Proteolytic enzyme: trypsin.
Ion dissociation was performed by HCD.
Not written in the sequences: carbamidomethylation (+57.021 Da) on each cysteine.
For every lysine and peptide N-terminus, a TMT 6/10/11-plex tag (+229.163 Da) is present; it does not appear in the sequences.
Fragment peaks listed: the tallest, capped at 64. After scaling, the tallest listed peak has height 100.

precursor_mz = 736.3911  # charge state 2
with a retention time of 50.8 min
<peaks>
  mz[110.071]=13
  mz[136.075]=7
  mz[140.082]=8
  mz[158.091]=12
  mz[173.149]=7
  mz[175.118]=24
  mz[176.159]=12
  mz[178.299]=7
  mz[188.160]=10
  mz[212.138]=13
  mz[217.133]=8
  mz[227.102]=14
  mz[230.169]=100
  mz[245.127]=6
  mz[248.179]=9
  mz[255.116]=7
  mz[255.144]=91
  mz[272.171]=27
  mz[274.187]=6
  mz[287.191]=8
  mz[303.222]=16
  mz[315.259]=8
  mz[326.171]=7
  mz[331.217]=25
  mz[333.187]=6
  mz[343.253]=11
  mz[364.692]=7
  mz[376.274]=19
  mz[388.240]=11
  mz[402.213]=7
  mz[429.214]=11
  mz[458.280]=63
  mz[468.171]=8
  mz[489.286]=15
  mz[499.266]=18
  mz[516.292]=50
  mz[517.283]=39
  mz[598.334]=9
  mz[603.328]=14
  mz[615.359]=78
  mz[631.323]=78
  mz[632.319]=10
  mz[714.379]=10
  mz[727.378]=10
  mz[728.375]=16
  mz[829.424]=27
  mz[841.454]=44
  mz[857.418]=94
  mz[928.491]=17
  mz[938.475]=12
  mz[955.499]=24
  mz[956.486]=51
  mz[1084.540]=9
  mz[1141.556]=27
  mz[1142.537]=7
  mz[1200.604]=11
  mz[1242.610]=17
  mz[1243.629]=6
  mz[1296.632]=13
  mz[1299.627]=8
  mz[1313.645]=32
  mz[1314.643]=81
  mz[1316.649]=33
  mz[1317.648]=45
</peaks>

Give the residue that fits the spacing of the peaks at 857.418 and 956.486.
The gap comes to 99.068. The residue that fits is valine (V), residue mass 99.068.

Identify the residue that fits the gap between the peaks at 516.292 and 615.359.
Taking the difference yields 99.067, in agreement with valine (V), residue mass 99.068.

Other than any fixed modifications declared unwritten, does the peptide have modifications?
No, there is none to report.

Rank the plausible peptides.
TGENPEVPFPR [99%]

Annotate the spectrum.
175.118,y1
272.171,y2
516.292,y4
615.359,y5
841.454,y7
955.499,y8
1084.540,y9
1141.556,y10
331.217,b1
388.240,b2
517.283,b3
631.323,b4
728.375,b5
857.418,b6
956.486,b7
1200.604,b9
158.091,y1-17
255.144,y2-17
402.213,y3-17
598.334,y5-17
499.266,b3-18
938.475,b7-18
303.222,a1
489.286,a3
603.328,a4
829.424,a6
928.491,a7
727.378,parent-18(2+)
217.133,internal PF-28
227.102,internal PE
245.127,internal PF
326.171,internal PEV
230.169,intact tag